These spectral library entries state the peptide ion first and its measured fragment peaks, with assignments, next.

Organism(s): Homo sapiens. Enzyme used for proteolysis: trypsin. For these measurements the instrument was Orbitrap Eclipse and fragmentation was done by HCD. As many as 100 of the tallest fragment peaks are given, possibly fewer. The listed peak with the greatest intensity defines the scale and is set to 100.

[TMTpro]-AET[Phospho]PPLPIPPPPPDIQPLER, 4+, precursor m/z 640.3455
110.071 (5%)
120.081 (9%)
136.075 (4%)
167.081 (5%)
167.118 (10%) [int. PP-CO]
175.119 (13%) [y1]
181.097 (4%)
181.612 (4%)
181.619 (4%)
183.149 (50%) [int. PL-CO]
185.092 (4%) [int. PD-CO]
195.112 (12%) [int. PP]
211.144 (16%) [int. PL]
213.087 (11%) [int. PD]
226.118 (9%) [int. QP]
227.102 (4%)
230.170 (5%)
245.076 (4%)
280.202 (5%)
280.672 (4%)
294.669 (10%)
305.214 (7%) [whole tag]
308.196 (10%) [int. PPL]
310.139 (9%) [int. PPD]
320.193 (8%)
326.170 (5%) [int. PDI]
329.198 (71%)
334.190 (5%)
341.189 (4%)
343.196 (35%)
348.256 (4%) [a1]
360.687 (5%)
376.251 (20%) [b1]
377.724 (15%)
382.717 (4%)
391.722 (18%)
396.679 (4%)
405.248 (10%) [int. PPLP]
407.192 (9%) [int. PPPD]
414.251 (8%)
414.752 (16%)
417.245 (4%) [y3]
418.298 (7%)
419.137 (7%)
423.223 (5%) [int. PPDI]
426.713 (8%)
434.266 (20%)
439.258 (4%)
440.710 (7%)
448.264 (49%)
451.320 (13%)
454.229 (5%) [int. PDIQ]
477.262 (5%)
479.282 (5%)
483.255 (7%)
484.263 (11%) [y8++]
496.790 (25%)
497.251 (4%)
497.271 (7%) [y4-NH3]
502.301 (4%) [int. PIPPP]
504.245 (5%) [int. PPPPD]
505.294 (11%) [b2]
508.341 (6%)
514.298 (38%) [y4]
518.333 (12%) [int. PPLPI]
532.790 (49%) [y9++]
539.335 (4%)
545.779 (6%)
551.282 (7%) [int. PPDIQ]
553.332 (30%)
564.404 (4%)
568.328 (4%)
570.320 (7%)
581.316 (33%) [y10++]
587.329 (5%)
588.331 (100%) [b3-H3PO4]
590.346 (8%)
601.297 (11%) [int. PPPPPD]
625.329 (4%) [y5-NH3]
629.842 (22%) [y11++]
642.356 (9%) [y5]
650.332 (4%)
678.368 (12%) [y12++]
685.383 (20%) [b4-H3PO4]
686.308 (16%) [b3]
718.477 (4%)
755.439 (39%) [y6]
783.360 (12%) [b4]
792.352 (4%)
867.524 (6%)
870.466 (14%) [y7]
895.519 (29%) [b6-H3PO4]
965.499 (4%) [a6]
967.518 (72%) [y8]
993.495 (29%) [b6]
1047.547 (4%) [y9-NH3]
1064.570 (58%) [y9]
1161.622 (36%) [y10]
1258.675 (10%) [y11]
1355.729 (4%) [y12]
Probability: 99%

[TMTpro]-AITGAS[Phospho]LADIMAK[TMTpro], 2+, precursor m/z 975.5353
110.071 (4%)
120.080 (6%)
136.075 (7%)
141.102 (4%)
167.081 (5%)
169.096 (5%)
175.118 (5%)
179.169 (4%)
181.614 (47%)
185.091 (4%)
195.076 (4%)
195.112 (4%)
198.087 (4%)
199.107 (5%)
201.123 (4%)
212.102 (4%)
213.086 (5%)
226.118 (6%)
227.102 (6%)
230.169 (29%)
232.176 (8%)
233.179 (14%)
240.097 (6%)
241.081 (10%)
245.076 (6%)
254.149 (4%)
258.108 (4%)
259.092 (6%)
300.154 (4%) [int. LAD]
305.214 (42%) [whole tag]
324.154 (5%)
348.256 (26%) [a1]
362.235 (4%)
369.176 (5%)
370.123 (4%)
375.247 (4%)
376.251 (100%) [b1]
388.287 (15%)
392.245 (4%)
406.261 (7%)
412.218 (4%)
436.779 (10%)
437.238 (3%)
451.319 (62%) [y1]
461.340 (12%) [a2]
483.256 (4%)
489.335 (57%) [b2]
493.812 (5%)
522.356 (44%) [y2]
543.809 (6%)
548.372 (4%)
550.386 (4%)
572.372 (4%) [b3-H2O]
577.326 (5%)
590.382 (30%) [b3]
598.281 (5%)
629.394 (4%) [b4-H2O]
647.404 (20%) [b4]
653.397 (38%) [y3]
656.346 (4%)
663.381 (4%)
690.446 (8%) [a5]
711.366 (6%)
718.440 (21%) [b5]
766.480 (31%) [y4]
787.462 (28%) [b6-H3PO4]
805.471 (8%)
860.929 (4%)
872.548 (8%)
881.506 (16%) [y5]
890.566 (4%)
900.545 (21%) [b7-H3PO4]
918.554 (5%)
926.545 (46%) [prec-H3PO4++]
935.549 (22%)
952.543 (15%) [y6]
962.526 (3%)
971.581 (12%) [b8-H3PO4]
986.618 (8%)
989.591 (5%)
1065.627 (7%) [y7]
1086.607 (51%) [b9-H3PO4]
1104.620 (13%)
1134.647 (8%) [y8-H3PO4]
1171.696 (7%)
1184.586 (4%) [b9]
1199.691 (18%) [b10-H3PO4]
1205.685 (7%) [y9-H3PO4]
1217.703 (7%)
1262.705 (10%) [y10-H3PO4]
1330.732 (15%) [b11-H3PO4]
1363.752 (17%) [y11-H3PO4]
1401.765 (7%) [b12-H3PO4]
1476.838 (7%) [y12-H3PO4]
1689.958 (4%)
1690.948 (9%)
1691.945 (11%)
1694.952 (6%)
1695.957 (7%)
1696.960 (11%)
Probability: 99%

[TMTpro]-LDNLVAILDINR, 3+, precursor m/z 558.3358
110.071 (6%)
112.705 (1%)
112.715 (2%)
112.724 (2%)
112.745 (3%)
112.765 (2%)
112.774 (1%)
112.785 (2%)
119.063 (2%)
119.068 (1%)
119.073 (1%)
119.079 (1%)
119.096 (3%)
119.110 (2%)
119.118 (2%)
119.140 (2%)
120.080 (3%)
125.963 (1%)
125.969 (1%)
125.999 (2%)
136.075 (3%)
141.713 (2%)
141.717 (1%)
141.732 (1%)
141.736 (2%)
141.764 (2%)
143.117 (3%) [int. VA-CO]
150.690 (1%)
150.694 (1%)
150.708 (1%)
150.713 (2%)
150.729 (2%)
150.746 (2%)
150.764 (1%)
157.071 (2%)
157.133 (8%) [int. AI-CO]
158.092 (3%) [y1-NH3]
160.572 (2%)
167.081 (1%)
171.112 (1%) [int. VA]
171.477 (2%)
171.496 (2%)
175.118 (12%) [y1]
181.614 (40%)
183.112 (3%)
185.127 (5%) [int. AI]
196.821 (2%)
196.873 (2%)
199.179 (2%)
201.122 (7%) [int. LD-CO]
211.728 (2%)
212.102 (3%)
228.133 (2%) [int. NL]
229.117 (4%) [int. LD]
230.169 (3%)
241.080 (1%)
246.916 (1%)
254.124 (2%)
255.108 (4%)
267.166 (2%)
272.134 (13%) [y2-NH3]
289.161 (3%) [y2]
298.211 (2%) [int. AIL]
305.213 (8%) [whole tag]
324.187 (3%)
342.201 (4%) [int. ILD]
369.196 (2%)
378.701 (4%)
380.729 (4%)
385.143 (1%)
385.218 (3%) [y3-NH3]
390.303 (3%) [a1]
402.244 (31%) [y3]
413.238 (4%) [int. AILD]
418.297 (13%) [b1]
430.267 (1%)
435.324 (2%)
451.319 (5%)
500.245 (2%) [y4-NH3]
509.829 (2%)
517.271 (20%) [y4]
517.297 (2%)
533.324 (27%) [b2]
619.335 (2%)
619.371 (6%) [a3]
630.354 (25%) [y5]
645.423 (2%)
646.363 (2%)
647.367 (100%) [b3]
732.456 (14%) [a4]
743.438 (15%) [y6]
760.450 (48%) [b4]
814.475 (38%) [y7]
815.478 (43%)
831.521 (2%) [a5]
859.518 (5%) [b5]
863.530 (1%)
913.543 (5%) [y8]
914.546 (10%)
930.554 (7%) [b6]
Probability: 99%

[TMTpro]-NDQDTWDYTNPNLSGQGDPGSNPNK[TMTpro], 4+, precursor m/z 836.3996
120.080 (25%)
136.075 (20%) [imm(Y)]
155.081 (15%) [int. PG]
159.091 (27%) [imm(W)]
167.081 (8%)
173.092 (8%)
181.612 (7%)
181.619 (6%)
183.076 (7%)
184.107 (5%) [int. NP-CO]
185.055 (12%)
195.076 (8%)
199.071 (5%) [int. DT-H2O]
201.086 (17%)
203.066 (8%)
212.102 (35%) [int. NP]
213.086 (4%) [int. DP]
217.081 (12%) [int. DT]
224.102 (6%) [int. PGS-H2O]
227.066 (5%)
230.170 (7%)
231.061 (20%)
231.112 (7%)
235.107 (6%)
241.081 (10%)
242.113 (7%) [int. PGS]
245.076 (24%)
251.102 (7%)
259.092 (15%)
259.107 (6%)
263.102 (12%)
284.124 (4%)
285.086 (8%)
292.092 (4%)
296.087 (4%)
302.113 (8%) [int. WD]
305.214 (14%) [whole tag]
311.134 (6%)
312.118 (12%)
323.197 (7%) [y3-NH3++]
325.186 (13%) [int. PNL]
328.113 (4%)
328.161 (4%)
330.129 (8%)
331.711 (43%) [y3++]
338.145 (9%)
339.129 (5%)
341.108 (4%)
342.092 (10%)
346.088 (4%)
350.701 (4%)
356.108 (7%)
356.156 (19%) [int. PGSN]
360.103 (13%)
362.134 (5%)
371.706 (13%)
374.118 (13%)
374.134 (5%)
378.129 (22%)
388.287 (16%)
394.207 (4%)
403.160 (6%) [int. DTW]
412.218 (6%) [int. PNLS]
419.257 (9%) [b1]
439.711 (8%)
445.168 (4%)
451.319 (37%) [y1]
507.171 (4%)
509.285 (21%) [y7++]
523.746 (10%)
534.284 (21%) [b2]
548.335 (9%) [y2-NH3]
565.362 (33%) [y2]
581.260 (6%)
645.389 (4%) [y3-NH3]
661.411 (7%)
662.342 (16%) [b3]
662.415 (100%) [y3]
722.319 (4%)
752.321 (5%)
769.345 (18%)
776.457 (9%) [y4]
777.368 (45%) [b4]
827.867 (5%)
860.405 (14%) [b5-H2O]
861.398 (4%) [b5-NH3]
876.376 (5%)
878.415 (39%) [b5]
920.510 (4%) [y6]
1000.536 (4%) [y7-NH3]
1017.562 (22%) [y7]
1036.500 (7%) [a6]
1046.483 (4%) [b6-H2O]
1064.493 (11%) [b6]
1179.520 (45%) [b7]
1314.587 (4%) [a8]
1342.582 (11%) [b8]
1425.620 (7%) [b9-H2O]
1443.631 (4%) [b9]
1557.675 (9%) [b10]
Probability: 99%